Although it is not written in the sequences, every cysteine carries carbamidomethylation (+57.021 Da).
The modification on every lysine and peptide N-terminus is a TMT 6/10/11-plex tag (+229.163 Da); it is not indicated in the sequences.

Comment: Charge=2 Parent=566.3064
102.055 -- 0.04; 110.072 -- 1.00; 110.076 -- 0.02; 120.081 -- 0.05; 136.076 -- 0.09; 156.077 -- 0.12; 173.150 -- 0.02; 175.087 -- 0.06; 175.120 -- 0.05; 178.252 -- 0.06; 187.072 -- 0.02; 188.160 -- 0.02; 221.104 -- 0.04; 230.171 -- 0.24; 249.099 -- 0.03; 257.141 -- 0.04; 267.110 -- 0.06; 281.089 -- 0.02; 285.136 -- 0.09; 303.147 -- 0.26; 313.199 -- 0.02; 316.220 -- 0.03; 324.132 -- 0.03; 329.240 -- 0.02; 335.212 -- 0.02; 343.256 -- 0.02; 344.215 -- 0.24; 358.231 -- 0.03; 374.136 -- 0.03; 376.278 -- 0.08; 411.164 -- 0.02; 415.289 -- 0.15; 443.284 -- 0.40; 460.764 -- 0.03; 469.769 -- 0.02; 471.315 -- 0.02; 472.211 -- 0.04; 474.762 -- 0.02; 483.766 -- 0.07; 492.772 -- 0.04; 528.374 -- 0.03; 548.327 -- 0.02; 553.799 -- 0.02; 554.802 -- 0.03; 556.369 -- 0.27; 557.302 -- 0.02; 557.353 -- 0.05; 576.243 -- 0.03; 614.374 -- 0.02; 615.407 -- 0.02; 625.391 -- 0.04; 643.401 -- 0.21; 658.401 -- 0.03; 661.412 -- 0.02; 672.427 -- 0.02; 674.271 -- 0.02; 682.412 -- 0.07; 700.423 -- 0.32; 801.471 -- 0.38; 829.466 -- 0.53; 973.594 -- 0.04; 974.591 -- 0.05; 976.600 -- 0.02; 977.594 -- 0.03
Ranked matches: {"NVISGEHF": "99%"}
Mods: only the fixed ones; Formula: C48[13C]4H79N12[15N]O15; Theoretical neutral mass: 1130.5923 Da; Error: +5.2 ppm; Share of listed intensity explained: 79%; Bonds covered: 7 of 7; Source protein: Adenosylhomocysteinase (ahcY, B8G010); Residues: 285-292; Organism: Desulfitobacterium hafniense; Stretches of unproven order: none
Fragment annotation: immonium H 110.072, b6 829.466, b2 443.284, a6 801.471, b5 700.423, b3 556.369, y2 303.147, cleaved tag 230.171, b1 344.215, b4 643.401, a2 415.289, y2-H2O 285.136, b7^2+ 483.766, b5-H2O 682.412, int. EH 267.110, immonium F 120.081, immonium E 102.055, b4-H2O 625.391, int. EH-H2O 249.099, a3 528.374, int. GEH 324.132, a1 316.220, y5 576.243, b7-H2O^2+ 474.762, prec-H2O^2+ 557.302, int. SGEH 411.164, a4 615.407, int. GE 187.072, a5 672.427

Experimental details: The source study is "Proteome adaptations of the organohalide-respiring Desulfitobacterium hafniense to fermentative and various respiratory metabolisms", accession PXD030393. Taxonomy: Desulfitobacterium hafniense DCB-2. Sample conditions: strain: DCB-2; material: cells; extract: OFF-Gel peptide fraction; fraction: 05. Protein cleavage by trypsin. Spectra from Orbitrap Fusion Lumos, fragmentation method HCD.